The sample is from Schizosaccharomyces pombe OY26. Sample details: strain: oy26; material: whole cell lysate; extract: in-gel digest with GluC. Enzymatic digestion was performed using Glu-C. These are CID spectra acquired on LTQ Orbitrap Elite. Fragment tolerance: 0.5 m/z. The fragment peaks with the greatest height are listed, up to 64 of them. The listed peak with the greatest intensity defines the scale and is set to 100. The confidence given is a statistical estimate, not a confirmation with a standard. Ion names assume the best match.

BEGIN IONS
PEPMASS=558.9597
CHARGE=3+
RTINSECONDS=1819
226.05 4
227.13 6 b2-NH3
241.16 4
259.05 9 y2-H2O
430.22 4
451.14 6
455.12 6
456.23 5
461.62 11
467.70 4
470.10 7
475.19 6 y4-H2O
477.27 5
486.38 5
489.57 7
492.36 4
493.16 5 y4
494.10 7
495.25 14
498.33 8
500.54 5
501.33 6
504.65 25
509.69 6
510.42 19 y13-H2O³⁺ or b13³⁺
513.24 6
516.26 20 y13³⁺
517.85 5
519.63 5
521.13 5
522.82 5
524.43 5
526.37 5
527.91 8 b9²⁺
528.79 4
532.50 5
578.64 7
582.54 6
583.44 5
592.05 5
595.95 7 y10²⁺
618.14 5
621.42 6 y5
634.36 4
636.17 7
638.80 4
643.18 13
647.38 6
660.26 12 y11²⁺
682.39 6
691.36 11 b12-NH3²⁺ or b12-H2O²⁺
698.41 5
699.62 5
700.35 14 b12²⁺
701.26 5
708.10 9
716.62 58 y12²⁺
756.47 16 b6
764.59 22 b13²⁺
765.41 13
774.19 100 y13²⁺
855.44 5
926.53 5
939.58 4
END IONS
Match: KDLKDRQAVKSEEE
Confidence in the match: 0.99
PTMs: none | Molecular formula: C69H119N21O27 | Calculated monoisotopic mass: 1673.8584 Da | Precursor error: -0.7 ppm | Share of listed intensity explained: 51% | Bonds covered: 9 of 13 | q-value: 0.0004 | Protein: Probable clathrin heavy chain (chc1, Q10161) | Position in protein: 1610-1623 | Organism: Schizosaccharomyces pombe | Precursor neutral mass: 1673.857 Da | Residues the ladder does not order: D5-R6, Q7-V9, S11-E12